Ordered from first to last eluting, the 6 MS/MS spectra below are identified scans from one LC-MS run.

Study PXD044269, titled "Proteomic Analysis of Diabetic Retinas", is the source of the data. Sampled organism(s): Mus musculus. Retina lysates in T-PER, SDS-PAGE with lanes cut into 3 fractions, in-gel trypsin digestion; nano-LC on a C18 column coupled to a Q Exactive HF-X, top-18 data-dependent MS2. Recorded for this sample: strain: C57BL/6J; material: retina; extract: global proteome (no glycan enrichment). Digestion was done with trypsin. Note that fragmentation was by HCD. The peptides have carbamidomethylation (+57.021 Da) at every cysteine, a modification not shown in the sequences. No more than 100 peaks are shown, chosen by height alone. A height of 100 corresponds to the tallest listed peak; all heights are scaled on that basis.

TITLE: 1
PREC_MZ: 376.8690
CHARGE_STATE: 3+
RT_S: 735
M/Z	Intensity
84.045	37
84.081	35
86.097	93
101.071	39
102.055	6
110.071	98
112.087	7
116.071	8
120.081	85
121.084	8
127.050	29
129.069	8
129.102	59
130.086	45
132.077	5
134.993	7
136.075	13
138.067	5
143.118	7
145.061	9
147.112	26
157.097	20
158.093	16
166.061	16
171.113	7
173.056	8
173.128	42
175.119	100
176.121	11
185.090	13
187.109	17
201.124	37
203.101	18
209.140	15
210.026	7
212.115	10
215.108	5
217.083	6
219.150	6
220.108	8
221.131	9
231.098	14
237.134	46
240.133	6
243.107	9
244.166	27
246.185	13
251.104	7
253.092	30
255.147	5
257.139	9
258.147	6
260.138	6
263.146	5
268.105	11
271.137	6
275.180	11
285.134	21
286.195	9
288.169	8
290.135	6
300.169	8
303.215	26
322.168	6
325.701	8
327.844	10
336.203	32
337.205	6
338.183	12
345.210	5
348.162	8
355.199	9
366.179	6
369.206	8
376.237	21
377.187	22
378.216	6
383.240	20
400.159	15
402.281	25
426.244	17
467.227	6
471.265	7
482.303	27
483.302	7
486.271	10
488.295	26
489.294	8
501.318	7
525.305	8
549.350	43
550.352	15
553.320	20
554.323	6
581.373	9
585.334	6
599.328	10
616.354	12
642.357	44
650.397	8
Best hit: FHDLQGQKR (confidence 0.99)
Modifications: none; Monoisotopic mass: 1127.5836 Da; Error: +1.4 ppm; Bonds covered: 7 of 8; Observed mass: 1127.585 Da; Residues whose order the peaks leave open: G6-Q7
Identified fragments: y1 = 175.119, Imm-H = 110.071, Imm-L/I = 86.097, Imm-F = 120.081, Imm-Q = 101.071, Imm-Q-NH3 = 84.045, Imm-K-NH3 = 84.081, y4 = 488.295, y2 = 303.215, b2 = 285.134, y1-NH3 = 158.093, b3 = 400.159, y5 = 616.354, y1 isotope = 176.121, y8^3 = 327.844, y5-NH3 = 599.328, a2 = 257.139, y5-NH3^2 = 300.169, y4 isotope = 489.294, Imm-F isotope = 121.084, Imm-R-NH3 = 112.087, y4-NH3 = 471.265, HDL internal = 366.179

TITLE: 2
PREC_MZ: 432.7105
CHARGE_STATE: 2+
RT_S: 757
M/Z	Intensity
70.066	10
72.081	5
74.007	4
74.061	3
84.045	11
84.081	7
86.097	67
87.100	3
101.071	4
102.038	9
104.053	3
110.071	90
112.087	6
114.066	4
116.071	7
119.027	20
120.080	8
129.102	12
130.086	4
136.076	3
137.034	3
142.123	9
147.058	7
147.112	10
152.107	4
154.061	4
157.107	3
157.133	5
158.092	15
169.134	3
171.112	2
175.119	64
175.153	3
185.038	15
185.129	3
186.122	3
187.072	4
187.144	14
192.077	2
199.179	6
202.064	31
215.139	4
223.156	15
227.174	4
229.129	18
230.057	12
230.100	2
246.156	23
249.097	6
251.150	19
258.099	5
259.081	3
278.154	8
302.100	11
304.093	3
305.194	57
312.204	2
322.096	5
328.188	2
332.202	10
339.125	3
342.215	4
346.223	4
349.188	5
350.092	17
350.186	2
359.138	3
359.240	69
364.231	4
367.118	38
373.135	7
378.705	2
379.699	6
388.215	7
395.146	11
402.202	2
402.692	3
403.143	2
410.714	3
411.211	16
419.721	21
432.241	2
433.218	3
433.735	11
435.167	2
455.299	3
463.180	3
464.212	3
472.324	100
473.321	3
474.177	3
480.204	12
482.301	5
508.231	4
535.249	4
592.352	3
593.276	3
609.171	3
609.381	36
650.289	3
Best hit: LTDADAMK (confidence 0.90)
Modifications: none; Monoisotopic mass: 863.4059 Da; Error: +0.7 ppm; Bonds covered: 6 of 7; Observed mass: 863.406 Da; Residues whose order the peaks leave open: L1-T2
Identified fragments: Imm-L/I = 86.097, a2 = 187.144, y1-H2O = 129.102, y1 = 147.112, y2 = 278.154, Imm-K-NH3 = 84.081, y3 = 349.188, b2 = 215.139, y5 = 535.249, y1-NH3 = 130.086, y6 = 650.289, Imm-L/I isotope = 87.100, Imm-M = 104.053, Imm-T = 74.061, y4 = 464.212

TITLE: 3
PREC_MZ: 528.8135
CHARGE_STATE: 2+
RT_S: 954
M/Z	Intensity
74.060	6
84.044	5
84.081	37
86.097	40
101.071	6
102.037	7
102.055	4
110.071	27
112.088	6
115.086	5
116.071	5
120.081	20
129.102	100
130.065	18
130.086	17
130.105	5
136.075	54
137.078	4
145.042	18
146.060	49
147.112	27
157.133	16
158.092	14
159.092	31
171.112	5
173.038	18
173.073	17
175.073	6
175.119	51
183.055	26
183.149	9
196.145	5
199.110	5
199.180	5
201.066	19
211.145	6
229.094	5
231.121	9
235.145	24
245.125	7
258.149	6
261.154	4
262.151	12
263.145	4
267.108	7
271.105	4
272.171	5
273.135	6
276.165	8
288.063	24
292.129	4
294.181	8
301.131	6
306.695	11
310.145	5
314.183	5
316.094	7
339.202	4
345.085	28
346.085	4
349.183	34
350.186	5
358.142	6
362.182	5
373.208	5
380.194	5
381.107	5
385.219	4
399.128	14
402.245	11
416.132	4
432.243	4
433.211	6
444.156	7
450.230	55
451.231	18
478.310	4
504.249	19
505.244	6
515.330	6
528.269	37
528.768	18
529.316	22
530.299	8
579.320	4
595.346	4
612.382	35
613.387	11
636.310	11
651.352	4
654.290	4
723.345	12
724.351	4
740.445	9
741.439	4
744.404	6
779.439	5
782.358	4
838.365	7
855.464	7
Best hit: ALKHELAFK (confidence 0.90)
Modifications: none; Monoisotopic mass: 1055.6128 Da; Error: -0.3 ppm; Bonds covered: 4 of 8; Observed mass: 1055.612 Da; Residues whose order the peaks leave open: A1-K3, H4-E5, L6-A7
Identified fragments: y1-H2O = 129.102, Imm-L/I = 86.097, Imm-K-NH3 = 84.081, y1 = 147.112, Imm-H = 110.071, Imm-F = 120.081, y1-NH3 = 130.086, a2 = 157.133, y2 = 294.181, y7-NH3 = 855.464, y6 = 744.404, Imm-E-H2O = 84.044, y1-H2O isotope = 130.105, y4 = 478.310, b5 = 579.320, Imm-E = 102.055

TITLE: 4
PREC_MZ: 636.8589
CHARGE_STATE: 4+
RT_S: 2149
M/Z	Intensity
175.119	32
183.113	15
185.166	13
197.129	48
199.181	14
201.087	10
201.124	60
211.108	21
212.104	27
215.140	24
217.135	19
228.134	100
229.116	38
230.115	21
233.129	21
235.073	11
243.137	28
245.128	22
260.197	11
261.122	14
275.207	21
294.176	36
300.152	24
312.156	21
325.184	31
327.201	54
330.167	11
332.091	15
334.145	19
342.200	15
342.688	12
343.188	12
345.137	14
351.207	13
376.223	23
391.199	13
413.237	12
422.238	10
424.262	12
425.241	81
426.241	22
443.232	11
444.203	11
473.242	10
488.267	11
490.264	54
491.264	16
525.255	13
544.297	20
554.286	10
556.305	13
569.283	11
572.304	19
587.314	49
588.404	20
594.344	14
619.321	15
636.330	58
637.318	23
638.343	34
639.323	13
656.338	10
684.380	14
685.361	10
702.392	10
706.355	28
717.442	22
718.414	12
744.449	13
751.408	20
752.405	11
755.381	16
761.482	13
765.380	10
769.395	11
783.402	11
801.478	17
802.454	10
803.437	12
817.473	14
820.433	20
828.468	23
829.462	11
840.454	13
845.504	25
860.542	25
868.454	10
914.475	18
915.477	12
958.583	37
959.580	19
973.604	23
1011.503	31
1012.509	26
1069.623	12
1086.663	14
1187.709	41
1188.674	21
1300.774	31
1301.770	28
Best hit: VQVYPPVGAM[+15.9949]SVLTQLQESLLKK (confidence 0.99)
Modifications: oxidation on M10; Monoisotopic mass: 2543.4033 Da; Error: +1.3 ppm; Bonds covered: 15 of 22; Observed mass: 2543.406 Da; Residues whose order the peaks leave open: V1-Q2, V7-G8, M10-V12, S19-L21
Identified fragments: b2 = 228.134, b4 = 490.264, b3 = 327.201, b5 = 587.314, y10 = 1187.709, y8 = 958.583, y11 = 1300.774, PVGA internal = 325.184, y11 isotope = 1301.770, y7 = 845.504, y7-NH3 = 828.468, y6 = 717.442, b2-NH3 = 211.108, y2 = 275.207, y5 = 588.404, y8 isotope = 959.580, b4 isotope = 491.264, y14^2 = 817.473, QES internal = 345.137, y9 = 1086.663, y10^2 = 594.344, b6 = 684.380, QVY internal = 391.199, b8 = 840.454, y9-NH3 = 1069.623, PPVGA internal = 422.238, b4-NH3 = 473.242

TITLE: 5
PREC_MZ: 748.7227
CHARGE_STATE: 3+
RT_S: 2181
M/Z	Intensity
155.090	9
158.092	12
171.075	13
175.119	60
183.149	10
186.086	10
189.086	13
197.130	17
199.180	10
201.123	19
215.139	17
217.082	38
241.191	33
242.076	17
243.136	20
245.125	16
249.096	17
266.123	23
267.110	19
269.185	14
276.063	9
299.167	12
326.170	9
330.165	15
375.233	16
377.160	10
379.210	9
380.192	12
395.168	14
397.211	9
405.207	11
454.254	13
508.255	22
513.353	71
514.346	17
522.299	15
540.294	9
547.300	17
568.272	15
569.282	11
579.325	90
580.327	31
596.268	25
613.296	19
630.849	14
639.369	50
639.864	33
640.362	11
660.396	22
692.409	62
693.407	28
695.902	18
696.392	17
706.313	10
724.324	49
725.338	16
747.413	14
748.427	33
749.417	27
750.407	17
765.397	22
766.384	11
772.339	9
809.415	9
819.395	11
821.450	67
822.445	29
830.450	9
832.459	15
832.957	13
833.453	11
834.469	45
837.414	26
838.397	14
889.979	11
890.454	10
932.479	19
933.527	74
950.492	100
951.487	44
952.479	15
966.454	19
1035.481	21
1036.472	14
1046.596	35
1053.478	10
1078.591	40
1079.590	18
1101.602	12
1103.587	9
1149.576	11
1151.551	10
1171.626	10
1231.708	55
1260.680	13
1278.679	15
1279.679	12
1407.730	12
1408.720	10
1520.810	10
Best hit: TDLEHQIESLKEELGFLSR (confidence 0.99)
Modifications: none; Monoisotopic mass: 2243.1434 Da; Error: +1.3 ppm; Bonds covered: 15 of 18; Observed mass: 2243.146 Da; Residues whose order the peaks leave open: T1-D2, E4-H5, L17-S18
Identified fragments: y8 = 950.492, y5 = 579.325, y7 = 821.450, y6 = 692.409, y1 = 175.119, b6 = 724.324, y8 isotope = 951.487, y9 = 1078.591, b2 = 217.082, y5 isotope = 580.327, y6 isotope = 693.407, b7 = 837.414, b5 = 596.268, HQ internal = 266.123, b9-H2O = 1035.481, LE internal = 243.136, b8 = 966.454, y8-H2O = 932.479, SL internal = 201.123, EH internal = 267.110, y9 isotope = 1079.590, EH-H2O internal = 249.096, LE-CO internal = 215.139, y3 = 375.233, y2-NH3 = 245.125, b3 = 330.165, a5 = 568.272, y11 = 1278.679, y4 = 522.299, y11-H2O^2 = 630.849, EHQ internal = 395.168, y11-H2O = 1260.680, a2 = 189.086, y11 isotope = 1279.679, y1-NH3 = 158.092, y12 = 1407.730, LEH internal = 380.192, b7-H2O = 819.395, b6-H2O = 706.313, y13 = 1520.810, b9 = 1053.478, a7 = 809.415, HQI internal = 379.210

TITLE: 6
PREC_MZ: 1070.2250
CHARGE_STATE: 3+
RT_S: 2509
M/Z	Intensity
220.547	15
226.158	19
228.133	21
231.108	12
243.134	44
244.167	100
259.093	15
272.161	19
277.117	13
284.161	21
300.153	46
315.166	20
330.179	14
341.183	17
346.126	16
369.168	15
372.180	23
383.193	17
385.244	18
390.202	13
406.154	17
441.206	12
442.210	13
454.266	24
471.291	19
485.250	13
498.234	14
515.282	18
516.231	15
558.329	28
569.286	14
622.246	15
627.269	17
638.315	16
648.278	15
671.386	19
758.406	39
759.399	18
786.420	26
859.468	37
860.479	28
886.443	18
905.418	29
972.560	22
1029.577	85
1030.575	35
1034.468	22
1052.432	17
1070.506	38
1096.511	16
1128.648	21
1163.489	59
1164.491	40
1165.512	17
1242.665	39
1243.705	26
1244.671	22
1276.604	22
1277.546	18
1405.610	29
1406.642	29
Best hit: IEGLTDEFEELEFLSTINVGLTSISNLPK (confidence 0.90)
Modifications: none; Monoisotopic mass: 3207.6439 Da; Error: +2.9 ppm; Bonds covered: 14 of 28; Observed mass: 3207.653 Da; Residues whose order the peaks leave open: I1-E2, L4-F8, F13-N18, T22-I24, N26-L27, P28-K29
Identified fragments: y2 = 244.167, y10 = 1029.577, b10 = 1163.489, b3 = 300.153, b2 = 243.134, b10 isotope = 1164.491, y8 = 859.468, y10 isotope = 1030.575, b8 = 905.418, b12 = 1405.610, y5 = 558.329, y8 isotope = 860.479, y4-NH3 = 454.266, b9 = 1034.468, b11 = 1276.604, y9 = 972.560, y11 = 1128.648, IN internal = 228.133, ISN internal = 315.166, a3 = 272.161, y4 = 471.291, EFE internal = 406.154, EF internal = 277.117, LEF internal = 390.202